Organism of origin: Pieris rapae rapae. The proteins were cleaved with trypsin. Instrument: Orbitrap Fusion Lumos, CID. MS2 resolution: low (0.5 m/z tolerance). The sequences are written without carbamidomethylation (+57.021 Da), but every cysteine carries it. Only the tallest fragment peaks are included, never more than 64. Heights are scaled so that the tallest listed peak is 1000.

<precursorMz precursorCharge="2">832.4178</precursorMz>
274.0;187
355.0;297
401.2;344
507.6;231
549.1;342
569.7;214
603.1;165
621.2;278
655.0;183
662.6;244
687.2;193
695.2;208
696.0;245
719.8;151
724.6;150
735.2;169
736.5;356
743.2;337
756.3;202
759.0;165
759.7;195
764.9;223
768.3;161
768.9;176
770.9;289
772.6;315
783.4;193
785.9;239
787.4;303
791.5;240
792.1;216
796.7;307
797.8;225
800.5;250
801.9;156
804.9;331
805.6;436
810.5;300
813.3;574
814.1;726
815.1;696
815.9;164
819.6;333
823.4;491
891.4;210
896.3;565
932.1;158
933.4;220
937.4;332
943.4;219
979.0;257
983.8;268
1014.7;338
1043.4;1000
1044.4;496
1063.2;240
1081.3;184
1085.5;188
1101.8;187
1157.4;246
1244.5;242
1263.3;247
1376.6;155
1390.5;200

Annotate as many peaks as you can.
y3 +ILR	401.2
y7	896.3
y8 +F	1043.4
y11 +FSI	1390.5
y11++	696.0
b2 +CI	274.0
b5 +FSI	621.2
b6 +F	768.3
b10	1263.3
b11 +I	1376.6
b5-H2O	603.1
parent-H2O++	823.4
y8 iso1	1044.4

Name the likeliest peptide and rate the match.
CIFSIFSM[Oxidation]NFILR
Posterior probability: 0.98
Runners-up: none close

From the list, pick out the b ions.
b2, b5, b6, b10 and b11.

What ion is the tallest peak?
That's y8 at m/z 1043.4, in other words the last 8 residues (FSMNFILR), charge 1+.

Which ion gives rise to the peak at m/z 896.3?
mz=896.3; ion=y7; description=the last 7 residues (SMNFILR), charge 1+

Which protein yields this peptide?
Uncharacterized protein (PIBRA_LOCUS11837, A0A9P0TRC7, Pieris brassicae), residues 230 to 242 (shared; other genes: 1).